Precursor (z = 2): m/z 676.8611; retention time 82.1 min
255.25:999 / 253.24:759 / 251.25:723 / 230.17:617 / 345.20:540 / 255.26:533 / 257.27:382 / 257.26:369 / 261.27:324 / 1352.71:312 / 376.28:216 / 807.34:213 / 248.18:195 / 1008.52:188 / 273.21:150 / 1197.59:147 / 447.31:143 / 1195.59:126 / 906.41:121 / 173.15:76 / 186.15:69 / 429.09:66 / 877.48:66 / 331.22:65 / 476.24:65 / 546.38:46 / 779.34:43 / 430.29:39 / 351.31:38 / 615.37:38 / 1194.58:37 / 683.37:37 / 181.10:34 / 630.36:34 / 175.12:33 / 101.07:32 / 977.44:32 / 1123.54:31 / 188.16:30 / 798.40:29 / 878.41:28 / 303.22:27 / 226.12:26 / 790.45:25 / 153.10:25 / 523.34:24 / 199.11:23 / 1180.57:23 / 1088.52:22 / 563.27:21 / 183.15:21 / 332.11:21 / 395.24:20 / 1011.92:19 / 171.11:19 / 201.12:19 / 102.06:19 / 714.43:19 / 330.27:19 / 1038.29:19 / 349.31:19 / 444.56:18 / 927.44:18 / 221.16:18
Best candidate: (tmt)-N(deam)MSDEVAK(tmt)
How sure: 99%
Modifications: a TMT 6/10/11-plex tag on the N-terminus, deamidation on N1 and a TMT 6/10/11-plex tag on K8
Explained intensity: 32%
Bond coverage: 6 of 7
Order taken from the database: D4-E5
Fragment ions: 102.06 Imm-E, 230.17 cleaved tag, 332.11 int SDE, 345.20 b1, 376.28 y1, 430.29 y2-NH3, 447.31 y2, 476.24 b2, 546.38 y3, 563.27 b3, 779.34 a5, 790.45 y5, 807.34 b5, 877.48 y6, 878.41 a6, 906.41 b6, 977.44 b7, 1008.52 y7, 1352.71 parent

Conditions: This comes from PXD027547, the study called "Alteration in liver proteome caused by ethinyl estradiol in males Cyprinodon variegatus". The biological source of the sample is Cyprinodon variegatus. Experimental condition: run type: fraction series; material: liver; sex: male; TMT mix: 5 ethinyl estradiol 100 ng/L pools and 5 solvent control (DMSO) pools; time: 7 days exposure. Proteins were subjected to digestion with trypsin. Acquisition instrument: LTQ Orbitrap Elite.